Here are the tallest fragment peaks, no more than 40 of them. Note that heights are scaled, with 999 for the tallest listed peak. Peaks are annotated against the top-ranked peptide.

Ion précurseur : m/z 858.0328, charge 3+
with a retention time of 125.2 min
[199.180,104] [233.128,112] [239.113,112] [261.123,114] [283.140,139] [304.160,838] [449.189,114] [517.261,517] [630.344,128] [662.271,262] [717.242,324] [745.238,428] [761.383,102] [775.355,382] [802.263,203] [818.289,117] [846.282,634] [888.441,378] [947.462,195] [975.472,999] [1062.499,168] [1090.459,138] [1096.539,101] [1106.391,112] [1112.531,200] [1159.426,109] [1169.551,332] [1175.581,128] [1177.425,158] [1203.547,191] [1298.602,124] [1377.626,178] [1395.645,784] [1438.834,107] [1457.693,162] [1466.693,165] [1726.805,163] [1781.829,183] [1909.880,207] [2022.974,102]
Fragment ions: 304.160 y2, 662.271 y5, 775.355 y6, 888.441 y7, 975.472 y8, 1112.531 y9, 1169.551 y10, 1298.602 y11, 1395.645 y12, 1466.693 y13, 1726.805 y15, 745.238 b5, 846.282 b6, 1106.391 b8, 1177.425 b9, 1377.626 y12-H2O, 1159.426 b9-H2O, 717.242 a5, 818.289 a6, 233.128 int(PY-CO), 239.113 int(HT), 261.123 int(PY)
Call: C[+39.9949]YWDHTPYAPEGHSLINEDER, probability 0.70
Observed mass: 2571.077 Da

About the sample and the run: The sample material stems from Schistosoma mansoni. The study maps the proteins of the esophagus and gut of adult Schistosoma mansoni to find vaccine candidates targeted by protective immunity. Dissected esophageal fragments and male heads were compared by shotgun proteomics with the posterior third of the male body, used as a reference proteome for relative quantification. Protease used: trypsin.